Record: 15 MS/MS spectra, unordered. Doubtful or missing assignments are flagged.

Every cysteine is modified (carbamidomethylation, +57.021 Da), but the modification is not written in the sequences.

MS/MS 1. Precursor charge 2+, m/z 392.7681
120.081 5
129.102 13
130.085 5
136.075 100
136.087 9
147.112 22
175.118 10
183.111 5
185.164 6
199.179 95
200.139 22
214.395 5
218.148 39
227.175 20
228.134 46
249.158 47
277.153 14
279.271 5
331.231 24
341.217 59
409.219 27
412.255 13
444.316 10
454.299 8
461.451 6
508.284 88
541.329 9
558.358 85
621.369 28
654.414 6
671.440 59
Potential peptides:
  IINLIAK, probability 95%
Ion assignments: 129.102 y1-H2O, 130.085 y1-NH3, 147.112 y1, 199.179 a2, 200.139 y2-H2O, 218.148 y2, 227.175 b2, 228.134 internal IN, 331.231 y3, 341.217 b3, 412.255 internal NLIA, 444.316 y4, 454.299 b4, 541.329 y5-NH3, 558.358 y5, 654.414 y6-NH3, 671.440 y6

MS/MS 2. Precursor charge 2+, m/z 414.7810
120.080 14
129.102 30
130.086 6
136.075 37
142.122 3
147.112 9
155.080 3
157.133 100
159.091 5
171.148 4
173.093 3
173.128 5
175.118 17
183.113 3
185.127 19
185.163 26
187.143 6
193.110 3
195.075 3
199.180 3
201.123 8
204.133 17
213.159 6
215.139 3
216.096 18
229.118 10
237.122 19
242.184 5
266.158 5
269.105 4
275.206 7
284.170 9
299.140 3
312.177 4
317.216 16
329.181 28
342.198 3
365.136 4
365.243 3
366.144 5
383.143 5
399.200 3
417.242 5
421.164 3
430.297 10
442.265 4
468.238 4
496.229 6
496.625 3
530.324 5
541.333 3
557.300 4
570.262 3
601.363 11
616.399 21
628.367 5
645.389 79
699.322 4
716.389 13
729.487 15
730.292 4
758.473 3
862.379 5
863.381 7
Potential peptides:
  VLDLLKK, probability 30%
Ion assignments: 129.102 y1-H2O, 130.086 y1-NH3, 147.112 y1, 185.163 a2, 213.159 b2, 275.206 y2, 365.243 y6++, 616.399 y5, 729.487 y6

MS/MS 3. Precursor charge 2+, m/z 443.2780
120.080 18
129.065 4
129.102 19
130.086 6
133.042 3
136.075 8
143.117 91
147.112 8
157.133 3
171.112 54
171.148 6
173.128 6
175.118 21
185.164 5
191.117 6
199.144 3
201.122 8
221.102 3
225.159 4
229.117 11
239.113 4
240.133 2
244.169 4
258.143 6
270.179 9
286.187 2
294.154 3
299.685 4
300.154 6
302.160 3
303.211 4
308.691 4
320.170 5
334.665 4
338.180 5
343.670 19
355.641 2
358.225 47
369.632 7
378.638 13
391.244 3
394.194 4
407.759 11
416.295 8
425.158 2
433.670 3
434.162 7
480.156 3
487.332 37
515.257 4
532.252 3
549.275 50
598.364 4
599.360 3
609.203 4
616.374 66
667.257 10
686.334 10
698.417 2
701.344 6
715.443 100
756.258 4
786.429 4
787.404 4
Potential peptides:
  AVVELKAR, probability 75%
Ion assignments: 143.117 a2, 171.112 b2, 171.148 internal VV-CO, 175.118 y1, 199.144 internal VV, 201.122 internal VE-CO, 229.117 internal VE, 244.169 y4++, 270.179 b3, 299.685 y5-H2O++, 308.691 y5++, 358.225 y6++, 407.759 y7++, 487.332 y4, 598.364 y5-H2O, 616.374 y5, 698.417 y6-NH3, 715.443 y6

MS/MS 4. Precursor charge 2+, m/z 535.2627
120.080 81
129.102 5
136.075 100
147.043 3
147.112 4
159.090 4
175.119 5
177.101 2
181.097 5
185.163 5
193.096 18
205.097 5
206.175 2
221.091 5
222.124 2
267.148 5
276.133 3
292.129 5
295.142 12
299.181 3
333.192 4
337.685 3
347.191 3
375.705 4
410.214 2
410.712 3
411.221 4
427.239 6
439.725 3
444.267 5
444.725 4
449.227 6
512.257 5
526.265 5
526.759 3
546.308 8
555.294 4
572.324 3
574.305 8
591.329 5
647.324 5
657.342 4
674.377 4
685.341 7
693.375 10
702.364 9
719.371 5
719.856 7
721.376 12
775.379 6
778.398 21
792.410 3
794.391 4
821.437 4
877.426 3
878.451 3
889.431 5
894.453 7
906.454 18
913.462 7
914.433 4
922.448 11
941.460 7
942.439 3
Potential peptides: unidentified

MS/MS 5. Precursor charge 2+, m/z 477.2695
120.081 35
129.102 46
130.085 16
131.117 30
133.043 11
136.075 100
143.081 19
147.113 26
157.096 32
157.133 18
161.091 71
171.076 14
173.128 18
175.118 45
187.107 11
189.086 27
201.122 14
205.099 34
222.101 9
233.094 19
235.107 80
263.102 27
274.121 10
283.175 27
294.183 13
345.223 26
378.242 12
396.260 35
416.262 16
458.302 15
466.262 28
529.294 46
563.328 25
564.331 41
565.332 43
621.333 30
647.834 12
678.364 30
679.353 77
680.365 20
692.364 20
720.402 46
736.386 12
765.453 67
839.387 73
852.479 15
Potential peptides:
  TSSLVTAFK, probability 90%
Ion assignments: 120.081 imm(F), 129.102 y1-H2O, 130.085 y1-NH3, 147.113 y1, 161.091 a2, 171.076 b2-H2O, 189.086 b2, 283.175 y5++, 294.183 y2, 466.262 y4, 565.332 y5, 765.453 y7, 852.479 y8

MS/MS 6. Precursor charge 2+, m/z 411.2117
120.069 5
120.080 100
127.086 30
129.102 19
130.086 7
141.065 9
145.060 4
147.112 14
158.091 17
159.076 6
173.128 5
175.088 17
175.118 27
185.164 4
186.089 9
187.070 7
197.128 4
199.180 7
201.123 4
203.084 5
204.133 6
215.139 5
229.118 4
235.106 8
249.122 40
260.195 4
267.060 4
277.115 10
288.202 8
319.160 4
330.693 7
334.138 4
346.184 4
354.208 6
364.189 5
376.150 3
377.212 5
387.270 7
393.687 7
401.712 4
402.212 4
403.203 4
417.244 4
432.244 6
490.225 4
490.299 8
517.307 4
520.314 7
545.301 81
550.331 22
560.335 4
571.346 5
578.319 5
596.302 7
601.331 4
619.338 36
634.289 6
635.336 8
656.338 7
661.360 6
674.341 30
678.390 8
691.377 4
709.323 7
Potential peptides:
  FEGALER, probability 55%
  FEGLEAR, probability 10%
Ion assignments, taking the likeliest candidate: 120.080 imm(F), 158.091 y1-NH3, 159.076 internal EG-CO, 175.118 y1, 187.070 internal EG, 249.122 a2, 277.115 b2, 334.138 b3, 417.244 y3, 545.301 y5, 656.338 y6-H2O, 674.341 y6

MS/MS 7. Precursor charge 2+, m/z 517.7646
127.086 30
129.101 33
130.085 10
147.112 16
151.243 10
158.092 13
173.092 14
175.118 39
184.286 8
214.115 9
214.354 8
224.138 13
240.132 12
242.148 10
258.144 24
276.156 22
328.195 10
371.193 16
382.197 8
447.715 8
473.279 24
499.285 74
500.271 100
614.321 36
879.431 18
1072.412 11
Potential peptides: unidentified

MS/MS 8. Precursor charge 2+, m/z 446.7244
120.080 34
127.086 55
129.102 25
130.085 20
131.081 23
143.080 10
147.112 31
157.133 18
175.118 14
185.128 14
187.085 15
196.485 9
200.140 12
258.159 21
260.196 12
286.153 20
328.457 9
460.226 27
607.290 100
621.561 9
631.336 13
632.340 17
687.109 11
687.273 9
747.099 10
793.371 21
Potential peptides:
  VWFGNNR, probability 85%
Ion assignments: 120.080 imm(F), 175.118 y1, 258.159 a2, 286.153 b2, 460.226 y4, 607.290 y5, 793.371 y6

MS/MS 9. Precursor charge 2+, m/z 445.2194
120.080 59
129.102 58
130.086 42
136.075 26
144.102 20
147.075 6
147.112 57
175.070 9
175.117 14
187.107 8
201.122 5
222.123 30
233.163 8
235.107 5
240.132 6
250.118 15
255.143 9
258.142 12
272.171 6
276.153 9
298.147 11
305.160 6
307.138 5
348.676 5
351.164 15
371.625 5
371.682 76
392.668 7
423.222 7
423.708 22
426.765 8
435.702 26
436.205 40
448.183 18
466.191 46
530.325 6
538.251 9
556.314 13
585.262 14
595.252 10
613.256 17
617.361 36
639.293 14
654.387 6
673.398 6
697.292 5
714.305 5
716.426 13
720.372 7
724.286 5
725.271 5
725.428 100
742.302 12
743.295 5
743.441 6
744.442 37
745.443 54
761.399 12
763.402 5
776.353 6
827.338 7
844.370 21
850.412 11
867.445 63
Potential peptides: no peptide assigned

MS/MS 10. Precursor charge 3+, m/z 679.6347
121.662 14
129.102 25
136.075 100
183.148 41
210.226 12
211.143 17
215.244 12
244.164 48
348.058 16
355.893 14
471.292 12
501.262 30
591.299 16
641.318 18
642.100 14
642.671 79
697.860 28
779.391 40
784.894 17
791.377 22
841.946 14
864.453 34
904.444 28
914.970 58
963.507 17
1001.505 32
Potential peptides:
  EDSASYYGYPIEADSLEK, probability 60%
Ion assignments: 129.102 y1-H2O, 136.075 imm(Y), 501.262 y9++, 591.299 y5, 791.377 y7, 1001.505 y9

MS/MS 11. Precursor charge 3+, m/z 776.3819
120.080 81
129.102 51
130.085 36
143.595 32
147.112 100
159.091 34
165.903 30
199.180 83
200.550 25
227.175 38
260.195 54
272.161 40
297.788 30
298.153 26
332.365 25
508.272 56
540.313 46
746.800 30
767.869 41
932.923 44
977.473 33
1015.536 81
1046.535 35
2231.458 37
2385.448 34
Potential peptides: not identified

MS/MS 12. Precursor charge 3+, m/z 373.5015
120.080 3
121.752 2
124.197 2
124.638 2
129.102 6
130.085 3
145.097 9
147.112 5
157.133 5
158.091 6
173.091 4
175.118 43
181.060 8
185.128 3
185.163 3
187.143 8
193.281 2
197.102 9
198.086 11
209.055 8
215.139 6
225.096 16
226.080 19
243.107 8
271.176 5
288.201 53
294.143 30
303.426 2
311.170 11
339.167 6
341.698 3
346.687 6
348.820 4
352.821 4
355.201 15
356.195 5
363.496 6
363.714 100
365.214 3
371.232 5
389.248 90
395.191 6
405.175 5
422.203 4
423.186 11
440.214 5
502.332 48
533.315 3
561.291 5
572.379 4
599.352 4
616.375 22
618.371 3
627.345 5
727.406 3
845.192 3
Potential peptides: unassigned

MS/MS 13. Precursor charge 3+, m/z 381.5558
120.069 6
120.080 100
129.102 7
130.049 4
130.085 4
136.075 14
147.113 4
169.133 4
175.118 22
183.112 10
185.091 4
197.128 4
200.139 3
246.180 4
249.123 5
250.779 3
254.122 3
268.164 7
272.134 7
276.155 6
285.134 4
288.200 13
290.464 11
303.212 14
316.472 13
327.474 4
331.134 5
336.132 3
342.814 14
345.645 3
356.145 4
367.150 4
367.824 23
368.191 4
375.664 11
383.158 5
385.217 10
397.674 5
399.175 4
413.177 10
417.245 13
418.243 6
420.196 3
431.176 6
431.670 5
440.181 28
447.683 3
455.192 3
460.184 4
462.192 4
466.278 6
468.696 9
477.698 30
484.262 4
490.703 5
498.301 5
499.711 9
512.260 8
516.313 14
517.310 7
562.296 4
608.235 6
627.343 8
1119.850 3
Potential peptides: no confident match

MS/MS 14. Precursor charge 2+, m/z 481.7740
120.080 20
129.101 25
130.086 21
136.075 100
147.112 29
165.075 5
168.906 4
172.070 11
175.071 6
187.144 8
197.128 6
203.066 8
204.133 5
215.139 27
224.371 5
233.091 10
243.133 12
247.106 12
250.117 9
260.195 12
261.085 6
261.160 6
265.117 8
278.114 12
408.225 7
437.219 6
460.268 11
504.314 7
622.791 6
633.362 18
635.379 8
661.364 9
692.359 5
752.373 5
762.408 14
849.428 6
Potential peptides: unidentified

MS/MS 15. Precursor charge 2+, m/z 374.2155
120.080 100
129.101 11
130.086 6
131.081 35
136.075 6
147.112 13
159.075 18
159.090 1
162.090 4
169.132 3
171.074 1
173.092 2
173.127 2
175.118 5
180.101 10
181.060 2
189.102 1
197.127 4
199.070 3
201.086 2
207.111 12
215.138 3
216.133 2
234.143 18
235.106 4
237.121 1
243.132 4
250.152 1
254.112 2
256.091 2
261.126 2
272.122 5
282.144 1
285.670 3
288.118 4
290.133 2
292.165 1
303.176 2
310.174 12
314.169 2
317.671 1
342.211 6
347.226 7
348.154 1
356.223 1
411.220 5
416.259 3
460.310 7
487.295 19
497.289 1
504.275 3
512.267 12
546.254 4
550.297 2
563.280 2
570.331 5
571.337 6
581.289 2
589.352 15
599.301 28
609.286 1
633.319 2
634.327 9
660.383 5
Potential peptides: no peptide assigned

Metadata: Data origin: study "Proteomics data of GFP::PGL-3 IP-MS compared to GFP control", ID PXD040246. Sample: Caenorhabditis elegans. The protease used was trypsin. Fragment spectra were generated by HCD and measured on Orbitrap Exploris 480.